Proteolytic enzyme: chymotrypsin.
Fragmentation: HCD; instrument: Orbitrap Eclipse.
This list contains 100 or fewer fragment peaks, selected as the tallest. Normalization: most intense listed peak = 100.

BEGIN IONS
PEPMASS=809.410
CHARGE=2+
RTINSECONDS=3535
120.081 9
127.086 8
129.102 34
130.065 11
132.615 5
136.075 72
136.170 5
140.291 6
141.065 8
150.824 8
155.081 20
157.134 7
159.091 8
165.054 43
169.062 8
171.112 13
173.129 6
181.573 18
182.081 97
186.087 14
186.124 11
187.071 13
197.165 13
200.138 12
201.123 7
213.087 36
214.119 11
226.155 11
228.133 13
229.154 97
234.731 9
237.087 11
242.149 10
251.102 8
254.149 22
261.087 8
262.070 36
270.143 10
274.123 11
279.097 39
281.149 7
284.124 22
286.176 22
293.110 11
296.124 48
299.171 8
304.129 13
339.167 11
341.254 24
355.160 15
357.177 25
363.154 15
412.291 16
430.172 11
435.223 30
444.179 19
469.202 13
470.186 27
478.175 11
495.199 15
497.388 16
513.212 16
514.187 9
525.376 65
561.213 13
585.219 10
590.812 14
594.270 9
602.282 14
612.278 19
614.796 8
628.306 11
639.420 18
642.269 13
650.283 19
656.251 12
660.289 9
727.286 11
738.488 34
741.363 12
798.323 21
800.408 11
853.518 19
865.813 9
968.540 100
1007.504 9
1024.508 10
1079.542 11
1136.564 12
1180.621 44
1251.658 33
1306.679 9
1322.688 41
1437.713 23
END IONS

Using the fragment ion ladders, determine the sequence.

Precursor record: m/z 809.410 | charge 2+ | neutral mass 1616.805 Da.

The y series goes from the C-terminus, and its starting value is water plus a proton (19.018):
y1 182.081: +163.063 = Y
y2 296.124: +114.043 = N
y ion 650.283: +354.159 = unidentified residues
The gap from the last y ion to the whole peptide (MH+) is 967.53, which corresponds to unidentified residues

Reading the b ions from the N-terminus, with a proton (1.007) as the start:
b ion 341.254: +340.247 = unidentified residues
b ion 412.291: +71.037 = A
b ion 525.376: +113.085 = L/I
b ion 639.420: +114.044 = N
b ion 738.488: +99.068 = V
b ion 853.518: +115.030 = D
b ion 968.540: +115.022 = D
b ion 1180.621: +212.081 = a gap that could be D + P
b ion 1251.658: +71.037 = A
b ion 1322.688: +71.030 = A
MH+ less water exceeds the last b ion by 277.11, corresponding to a gap that could be N + Y

These singly charged ions give only part of the sequence: [340.247 Da]ALNVDD[212.081 Da]AANY. Mass does not tell L from I, so L stands for either.

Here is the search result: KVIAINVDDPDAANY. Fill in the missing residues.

Gap 340.247 -> KVI (340.247)
Gap 212.081 -> PD (212.080)
Total: 1616.805 Da calculated, 1616.805 Da from the precursor.

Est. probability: 99%
What each peak is:
136.075	Imm-Y
182.081	y1+
279.097	y2-NH3+
284.124	int(PDA)
296.124	y2+
299.171	int(AIN)
341.254	b3+
355.160	int(PDAA)
412.291	b4+
469.202	int(PDAAN)
525.376	b5+
590.812	b11++
639.420	b6+
650.283	y6+
738.488	b7+
800.408	precursor-H2O++
853.518	b8+
968.540	b9+
1180.621	b11+
1251.658	b12+
1322.688	b13+